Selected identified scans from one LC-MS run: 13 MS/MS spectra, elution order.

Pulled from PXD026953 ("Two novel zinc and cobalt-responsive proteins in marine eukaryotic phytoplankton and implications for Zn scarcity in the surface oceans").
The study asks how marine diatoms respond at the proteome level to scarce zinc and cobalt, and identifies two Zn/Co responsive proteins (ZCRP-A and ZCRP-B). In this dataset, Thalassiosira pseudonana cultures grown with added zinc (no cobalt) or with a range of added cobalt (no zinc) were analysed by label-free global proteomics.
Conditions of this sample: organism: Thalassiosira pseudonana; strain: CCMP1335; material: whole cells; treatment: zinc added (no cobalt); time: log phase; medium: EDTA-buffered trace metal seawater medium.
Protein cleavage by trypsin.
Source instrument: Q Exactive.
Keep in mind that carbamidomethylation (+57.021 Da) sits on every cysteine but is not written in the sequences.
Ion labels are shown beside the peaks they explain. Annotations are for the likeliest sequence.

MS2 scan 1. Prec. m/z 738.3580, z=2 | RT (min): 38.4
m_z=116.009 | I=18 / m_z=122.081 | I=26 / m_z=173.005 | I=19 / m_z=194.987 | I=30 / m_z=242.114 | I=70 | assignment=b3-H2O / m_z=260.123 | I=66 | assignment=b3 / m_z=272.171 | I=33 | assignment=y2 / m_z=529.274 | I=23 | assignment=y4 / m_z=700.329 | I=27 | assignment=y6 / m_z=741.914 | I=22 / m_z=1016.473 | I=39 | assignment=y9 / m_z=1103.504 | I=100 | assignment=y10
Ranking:
1) SATISSQTGNEQPR | 0.90

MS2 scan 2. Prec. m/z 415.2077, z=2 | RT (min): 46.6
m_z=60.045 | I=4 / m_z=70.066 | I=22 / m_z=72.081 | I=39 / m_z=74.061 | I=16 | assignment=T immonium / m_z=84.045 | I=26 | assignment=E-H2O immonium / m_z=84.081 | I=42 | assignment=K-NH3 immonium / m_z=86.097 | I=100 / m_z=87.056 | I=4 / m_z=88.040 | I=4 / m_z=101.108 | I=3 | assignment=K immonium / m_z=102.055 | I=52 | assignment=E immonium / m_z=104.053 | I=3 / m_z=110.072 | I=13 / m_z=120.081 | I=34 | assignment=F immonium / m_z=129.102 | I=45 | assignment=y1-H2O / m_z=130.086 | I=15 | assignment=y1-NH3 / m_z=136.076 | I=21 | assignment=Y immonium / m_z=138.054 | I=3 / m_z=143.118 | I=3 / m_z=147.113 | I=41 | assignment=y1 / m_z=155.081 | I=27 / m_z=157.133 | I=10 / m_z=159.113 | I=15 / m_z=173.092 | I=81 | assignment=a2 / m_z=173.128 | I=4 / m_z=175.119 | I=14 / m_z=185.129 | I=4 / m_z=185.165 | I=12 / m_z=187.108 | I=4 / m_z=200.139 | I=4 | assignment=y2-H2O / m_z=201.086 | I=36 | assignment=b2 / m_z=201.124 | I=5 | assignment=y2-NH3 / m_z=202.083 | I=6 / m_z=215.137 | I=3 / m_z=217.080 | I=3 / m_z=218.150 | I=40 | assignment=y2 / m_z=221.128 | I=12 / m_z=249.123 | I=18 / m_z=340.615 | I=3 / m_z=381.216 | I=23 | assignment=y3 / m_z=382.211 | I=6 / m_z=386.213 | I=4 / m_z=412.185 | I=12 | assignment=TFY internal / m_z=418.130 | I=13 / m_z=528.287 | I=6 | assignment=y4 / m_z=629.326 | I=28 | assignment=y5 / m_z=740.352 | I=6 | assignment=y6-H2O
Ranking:
1) AETFYAK | 0.98

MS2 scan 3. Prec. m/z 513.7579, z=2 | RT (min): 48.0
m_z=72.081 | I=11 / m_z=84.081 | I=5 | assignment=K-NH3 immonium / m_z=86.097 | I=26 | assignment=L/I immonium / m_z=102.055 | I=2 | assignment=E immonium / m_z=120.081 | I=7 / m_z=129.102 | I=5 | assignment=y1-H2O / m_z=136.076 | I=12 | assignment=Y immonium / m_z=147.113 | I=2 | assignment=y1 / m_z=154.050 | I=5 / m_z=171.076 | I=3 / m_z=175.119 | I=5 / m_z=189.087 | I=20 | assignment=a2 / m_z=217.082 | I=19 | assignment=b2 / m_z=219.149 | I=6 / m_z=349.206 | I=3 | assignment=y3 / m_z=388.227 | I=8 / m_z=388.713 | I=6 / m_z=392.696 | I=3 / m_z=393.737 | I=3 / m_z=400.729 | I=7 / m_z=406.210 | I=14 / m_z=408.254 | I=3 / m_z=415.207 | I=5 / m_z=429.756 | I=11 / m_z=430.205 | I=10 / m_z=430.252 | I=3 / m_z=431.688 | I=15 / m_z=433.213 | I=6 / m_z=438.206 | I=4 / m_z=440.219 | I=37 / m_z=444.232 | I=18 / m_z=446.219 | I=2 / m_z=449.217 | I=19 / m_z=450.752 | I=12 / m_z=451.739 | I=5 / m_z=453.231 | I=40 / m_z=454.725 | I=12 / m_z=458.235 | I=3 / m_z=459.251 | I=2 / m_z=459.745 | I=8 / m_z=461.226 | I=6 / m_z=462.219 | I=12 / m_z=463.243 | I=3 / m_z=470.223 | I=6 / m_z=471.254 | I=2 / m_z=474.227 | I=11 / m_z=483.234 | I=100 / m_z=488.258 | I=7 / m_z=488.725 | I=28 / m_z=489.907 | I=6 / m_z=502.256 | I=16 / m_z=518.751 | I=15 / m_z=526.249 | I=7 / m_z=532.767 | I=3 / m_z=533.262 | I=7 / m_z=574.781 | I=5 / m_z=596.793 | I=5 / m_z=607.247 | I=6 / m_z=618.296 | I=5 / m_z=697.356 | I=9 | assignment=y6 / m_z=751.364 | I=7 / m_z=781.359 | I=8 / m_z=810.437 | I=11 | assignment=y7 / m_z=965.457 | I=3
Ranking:
1) SEINAYTTK | 0.95

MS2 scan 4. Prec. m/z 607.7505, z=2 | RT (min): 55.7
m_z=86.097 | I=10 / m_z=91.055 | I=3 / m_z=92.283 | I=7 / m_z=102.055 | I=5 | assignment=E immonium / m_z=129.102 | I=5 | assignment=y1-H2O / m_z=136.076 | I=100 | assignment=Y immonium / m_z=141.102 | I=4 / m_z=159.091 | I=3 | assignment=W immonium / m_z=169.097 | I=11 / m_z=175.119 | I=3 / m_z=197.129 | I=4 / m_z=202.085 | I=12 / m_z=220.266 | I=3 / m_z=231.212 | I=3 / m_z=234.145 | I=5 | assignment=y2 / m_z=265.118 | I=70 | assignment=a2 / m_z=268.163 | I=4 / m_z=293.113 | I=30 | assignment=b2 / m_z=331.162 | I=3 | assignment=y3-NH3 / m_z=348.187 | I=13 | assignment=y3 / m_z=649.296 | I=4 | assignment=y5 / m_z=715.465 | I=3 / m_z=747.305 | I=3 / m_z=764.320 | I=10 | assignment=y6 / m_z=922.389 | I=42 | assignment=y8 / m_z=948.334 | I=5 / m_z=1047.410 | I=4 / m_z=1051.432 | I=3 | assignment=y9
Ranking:
1) YESADDWNSK | 0.99

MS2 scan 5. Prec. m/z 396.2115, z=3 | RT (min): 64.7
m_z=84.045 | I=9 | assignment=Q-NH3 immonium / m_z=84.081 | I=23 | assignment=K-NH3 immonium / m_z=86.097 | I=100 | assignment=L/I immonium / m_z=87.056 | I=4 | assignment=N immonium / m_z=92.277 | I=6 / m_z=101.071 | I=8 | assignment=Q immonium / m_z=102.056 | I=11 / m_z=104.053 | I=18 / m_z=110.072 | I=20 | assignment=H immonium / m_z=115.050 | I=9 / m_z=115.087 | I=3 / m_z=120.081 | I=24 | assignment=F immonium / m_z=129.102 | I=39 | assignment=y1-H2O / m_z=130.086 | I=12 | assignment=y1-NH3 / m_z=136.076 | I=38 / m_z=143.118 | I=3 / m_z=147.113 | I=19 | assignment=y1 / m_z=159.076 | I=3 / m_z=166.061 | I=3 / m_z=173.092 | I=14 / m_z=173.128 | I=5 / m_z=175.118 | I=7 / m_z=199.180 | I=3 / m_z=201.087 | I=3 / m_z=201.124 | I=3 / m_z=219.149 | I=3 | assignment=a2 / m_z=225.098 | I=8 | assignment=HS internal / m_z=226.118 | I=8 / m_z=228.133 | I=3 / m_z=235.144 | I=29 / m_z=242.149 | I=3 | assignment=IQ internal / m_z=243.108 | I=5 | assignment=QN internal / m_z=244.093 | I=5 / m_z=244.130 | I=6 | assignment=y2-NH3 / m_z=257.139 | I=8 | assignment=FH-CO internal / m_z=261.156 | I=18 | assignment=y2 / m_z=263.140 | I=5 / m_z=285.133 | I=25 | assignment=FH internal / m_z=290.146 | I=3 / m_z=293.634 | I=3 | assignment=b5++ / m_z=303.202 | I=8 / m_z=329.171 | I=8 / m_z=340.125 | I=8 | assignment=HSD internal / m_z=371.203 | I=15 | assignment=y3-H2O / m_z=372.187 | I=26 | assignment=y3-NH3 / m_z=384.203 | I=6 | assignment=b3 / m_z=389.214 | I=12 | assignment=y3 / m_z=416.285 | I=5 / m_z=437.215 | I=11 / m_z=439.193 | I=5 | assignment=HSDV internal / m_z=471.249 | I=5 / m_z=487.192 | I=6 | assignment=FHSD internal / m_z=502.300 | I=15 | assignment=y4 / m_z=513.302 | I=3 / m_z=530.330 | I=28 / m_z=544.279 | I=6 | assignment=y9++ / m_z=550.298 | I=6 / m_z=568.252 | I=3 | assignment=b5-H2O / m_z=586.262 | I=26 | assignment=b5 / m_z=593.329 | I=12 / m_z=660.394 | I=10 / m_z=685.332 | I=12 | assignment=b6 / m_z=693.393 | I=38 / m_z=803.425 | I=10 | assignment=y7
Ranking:
1) VFHSDVIQNK | 0.99

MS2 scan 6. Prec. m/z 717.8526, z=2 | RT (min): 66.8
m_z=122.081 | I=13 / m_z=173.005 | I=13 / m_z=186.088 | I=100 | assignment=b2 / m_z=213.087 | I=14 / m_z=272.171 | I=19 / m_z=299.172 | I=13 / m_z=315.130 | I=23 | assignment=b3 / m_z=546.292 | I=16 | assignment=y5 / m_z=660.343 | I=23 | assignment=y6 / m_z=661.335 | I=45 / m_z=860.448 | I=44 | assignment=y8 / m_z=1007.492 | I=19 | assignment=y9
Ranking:
1) GQEIM[Oxidation]SINGTNVR | 0.99

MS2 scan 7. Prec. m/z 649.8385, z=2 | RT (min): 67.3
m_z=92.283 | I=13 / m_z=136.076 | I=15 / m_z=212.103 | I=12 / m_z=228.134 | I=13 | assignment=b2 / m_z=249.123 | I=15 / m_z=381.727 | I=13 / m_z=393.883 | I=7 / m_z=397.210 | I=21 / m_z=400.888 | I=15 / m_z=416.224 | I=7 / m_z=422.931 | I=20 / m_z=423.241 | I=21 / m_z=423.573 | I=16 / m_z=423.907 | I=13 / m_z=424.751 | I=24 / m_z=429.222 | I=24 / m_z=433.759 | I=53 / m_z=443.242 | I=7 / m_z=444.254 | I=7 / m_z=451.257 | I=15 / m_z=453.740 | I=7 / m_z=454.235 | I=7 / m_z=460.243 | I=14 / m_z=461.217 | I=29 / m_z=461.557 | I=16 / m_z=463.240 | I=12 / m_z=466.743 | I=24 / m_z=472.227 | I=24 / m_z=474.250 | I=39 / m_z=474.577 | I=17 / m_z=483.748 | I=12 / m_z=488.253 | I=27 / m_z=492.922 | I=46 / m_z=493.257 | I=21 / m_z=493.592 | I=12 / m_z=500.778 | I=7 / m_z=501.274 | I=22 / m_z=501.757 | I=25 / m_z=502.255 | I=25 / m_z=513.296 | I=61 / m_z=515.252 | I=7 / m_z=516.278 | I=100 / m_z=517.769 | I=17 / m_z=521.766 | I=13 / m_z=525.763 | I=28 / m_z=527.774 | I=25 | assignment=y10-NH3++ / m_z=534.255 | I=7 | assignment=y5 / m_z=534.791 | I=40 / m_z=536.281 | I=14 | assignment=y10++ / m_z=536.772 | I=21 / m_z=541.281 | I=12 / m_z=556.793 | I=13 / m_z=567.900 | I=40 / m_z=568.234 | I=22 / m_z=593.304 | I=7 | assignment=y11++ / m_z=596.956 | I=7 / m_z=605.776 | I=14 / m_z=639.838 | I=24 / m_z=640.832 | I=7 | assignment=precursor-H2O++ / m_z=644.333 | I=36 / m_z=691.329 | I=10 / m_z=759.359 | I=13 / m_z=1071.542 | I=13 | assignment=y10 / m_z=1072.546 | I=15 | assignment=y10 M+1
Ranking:
1) INPNLNVNADSK | 0.90

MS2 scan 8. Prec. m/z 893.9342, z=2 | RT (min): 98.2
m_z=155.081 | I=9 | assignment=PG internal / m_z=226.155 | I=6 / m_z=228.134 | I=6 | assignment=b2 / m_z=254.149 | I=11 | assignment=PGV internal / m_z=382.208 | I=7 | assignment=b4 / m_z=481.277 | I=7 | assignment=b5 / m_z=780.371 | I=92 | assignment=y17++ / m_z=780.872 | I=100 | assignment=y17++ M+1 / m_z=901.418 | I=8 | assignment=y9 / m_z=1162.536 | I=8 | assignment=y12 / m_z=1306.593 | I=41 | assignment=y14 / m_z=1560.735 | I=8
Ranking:
1) INPGVGSGGFSSSTTGFSK | 0.90

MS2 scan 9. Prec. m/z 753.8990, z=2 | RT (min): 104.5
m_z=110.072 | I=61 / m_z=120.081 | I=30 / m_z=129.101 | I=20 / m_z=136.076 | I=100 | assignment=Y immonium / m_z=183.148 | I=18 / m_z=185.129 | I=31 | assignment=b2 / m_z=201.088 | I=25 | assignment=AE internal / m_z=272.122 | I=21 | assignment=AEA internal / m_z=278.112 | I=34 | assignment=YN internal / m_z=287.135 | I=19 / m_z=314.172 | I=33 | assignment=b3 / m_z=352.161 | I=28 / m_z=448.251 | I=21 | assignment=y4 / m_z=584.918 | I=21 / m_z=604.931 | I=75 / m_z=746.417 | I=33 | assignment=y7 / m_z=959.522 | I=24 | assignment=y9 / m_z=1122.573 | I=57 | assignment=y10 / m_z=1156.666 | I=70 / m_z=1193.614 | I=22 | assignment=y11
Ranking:
1) IAEAYNVNAISSVR | 0.90

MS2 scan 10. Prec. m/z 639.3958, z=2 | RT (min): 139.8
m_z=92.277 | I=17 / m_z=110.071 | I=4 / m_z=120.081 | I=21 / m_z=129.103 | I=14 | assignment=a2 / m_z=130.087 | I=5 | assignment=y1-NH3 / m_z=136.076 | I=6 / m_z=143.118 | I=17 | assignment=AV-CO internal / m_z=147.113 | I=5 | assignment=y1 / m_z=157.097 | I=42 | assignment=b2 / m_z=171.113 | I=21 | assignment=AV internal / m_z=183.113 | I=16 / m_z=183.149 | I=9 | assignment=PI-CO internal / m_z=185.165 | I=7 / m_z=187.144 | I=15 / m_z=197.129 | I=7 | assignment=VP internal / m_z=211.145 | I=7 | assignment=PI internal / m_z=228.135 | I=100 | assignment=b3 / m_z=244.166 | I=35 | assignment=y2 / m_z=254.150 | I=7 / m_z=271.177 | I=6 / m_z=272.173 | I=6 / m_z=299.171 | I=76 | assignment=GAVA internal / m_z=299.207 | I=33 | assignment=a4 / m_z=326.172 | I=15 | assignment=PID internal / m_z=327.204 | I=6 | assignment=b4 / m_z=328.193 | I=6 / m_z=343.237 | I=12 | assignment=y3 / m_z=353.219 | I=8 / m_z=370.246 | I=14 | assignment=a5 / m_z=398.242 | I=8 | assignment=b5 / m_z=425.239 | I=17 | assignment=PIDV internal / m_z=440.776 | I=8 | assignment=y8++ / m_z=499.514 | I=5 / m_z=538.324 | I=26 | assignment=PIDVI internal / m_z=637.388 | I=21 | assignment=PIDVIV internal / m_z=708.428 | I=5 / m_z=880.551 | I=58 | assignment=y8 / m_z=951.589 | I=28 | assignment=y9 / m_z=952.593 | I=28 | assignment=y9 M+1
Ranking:
1) VGAVAPIDVIVPK | 0.99

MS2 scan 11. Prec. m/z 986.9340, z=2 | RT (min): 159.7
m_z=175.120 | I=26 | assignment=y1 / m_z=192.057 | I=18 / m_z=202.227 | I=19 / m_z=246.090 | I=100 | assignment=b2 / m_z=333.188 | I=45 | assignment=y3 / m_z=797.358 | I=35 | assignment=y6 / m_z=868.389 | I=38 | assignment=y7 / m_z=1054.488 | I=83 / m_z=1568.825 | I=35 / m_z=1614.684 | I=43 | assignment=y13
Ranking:
1) MNIDTDTQWAYWDGTR | 0.90

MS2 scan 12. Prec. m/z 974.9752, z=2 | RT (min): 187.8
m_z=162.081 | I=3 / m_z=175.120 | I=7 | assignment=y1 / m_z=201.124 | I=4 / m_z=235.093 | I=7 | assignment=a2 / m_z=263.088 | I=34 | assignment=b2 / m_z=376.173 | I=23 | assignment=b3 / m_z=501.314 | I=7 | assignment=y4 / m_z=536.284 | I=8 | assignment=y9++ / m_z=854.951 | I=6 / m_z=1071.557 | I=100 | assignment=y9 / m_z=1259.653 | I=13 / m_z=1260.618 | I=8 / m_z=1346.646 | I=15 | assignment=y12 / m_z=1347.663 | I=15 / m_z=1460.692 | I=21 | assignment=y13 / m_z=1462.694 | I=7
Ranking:
1) MMILNSGMPPFNDINVR | 0.90

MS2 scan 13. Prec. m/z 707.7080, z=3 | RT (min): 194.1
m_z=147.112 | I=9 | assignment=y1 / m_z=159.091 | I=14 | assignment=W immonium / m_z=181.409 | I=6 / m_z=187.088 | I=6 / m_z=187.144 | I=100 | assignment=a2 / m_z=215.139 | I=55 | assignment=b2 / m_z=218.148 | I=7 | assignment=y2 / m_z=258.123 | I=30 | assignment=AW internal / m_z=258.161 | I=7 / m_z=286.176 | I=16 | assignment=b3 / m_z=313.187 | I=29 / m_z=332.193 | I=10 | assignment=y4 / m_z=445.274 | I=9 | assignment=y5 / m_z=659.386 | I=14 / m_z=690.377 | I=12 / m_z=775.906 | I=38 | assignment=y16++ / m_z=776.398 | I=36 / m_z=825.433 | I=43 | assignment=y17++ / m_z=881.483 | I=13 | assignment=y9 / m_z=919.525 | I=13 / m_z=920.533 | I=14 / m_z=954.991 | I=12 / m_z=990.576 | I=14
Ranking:
1) TLAWVGDGNNVLHDLALGGAK | 0.90